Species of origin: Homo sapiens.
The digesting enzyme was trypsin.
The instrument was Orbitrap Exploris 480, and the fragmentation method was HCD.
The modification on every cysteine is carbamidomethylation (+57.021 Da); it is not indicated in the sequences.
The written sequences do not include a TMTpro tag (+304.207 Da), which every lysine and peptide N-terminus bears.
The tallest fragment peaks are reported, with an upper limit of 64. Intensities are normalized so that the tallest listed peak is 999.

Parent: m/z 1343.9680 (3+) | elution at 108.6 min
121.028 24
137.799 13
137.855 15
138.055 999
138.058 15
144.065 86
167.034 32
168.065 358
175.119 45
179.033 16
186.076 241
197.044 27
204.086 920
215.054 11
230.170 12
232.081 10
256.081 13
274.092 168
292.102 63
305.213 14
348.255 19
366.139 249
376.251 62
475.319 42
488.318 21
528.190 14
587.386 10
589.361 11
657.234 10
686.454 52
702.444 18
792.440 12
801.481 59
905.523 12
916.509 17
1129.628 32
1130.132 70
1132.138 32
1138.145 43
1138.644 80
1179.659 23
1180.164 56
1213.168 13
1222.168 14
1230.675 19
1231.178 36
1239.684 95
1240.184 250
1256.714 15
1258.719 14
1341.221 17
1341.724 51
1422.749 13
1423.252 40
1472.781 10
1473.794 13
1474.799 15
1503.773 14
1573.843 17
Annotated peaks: 175.119 is y1; 488.318 is y4; 587.386 is y5; 686.454 is y6; 801.481 is y7; 916.509 is y8; 1256.714 is y11; 1472.781 is y13; 1573.843 is y14; 376.251 is b1; 475.319 is b2; 589.361 is b3; 702.444 is b4; 1474.799 is b11; 1239.684 is y11-NH3; 348.255 is a1; 138.055 is HexNAc fragment oxonium; 144.065 is HexNAc fragment oxonium; 168.065 is HexNAc-2H2O oxonium; 186.076 is HexNAc-H2O oxonium; 204.086 is HexNAc oxonium; 366.139 is HexHexNAc oxonium; 528.190 is Hex2HexNAc oxonium; 1138.145 is Y0 2+; 1341.221 is Y2 2+; 305.213 is tag ion; 1138.644 is Y0 2+ iso1; 1341.724 is Y2 2+ iso1; 1473.794 is y13 iso1
Call: AVNITSENLIDDVVSLIR carrying about 1753 Da of N-glycan of unsettled composition, taking the precursor as the M+2 isotope peak 90%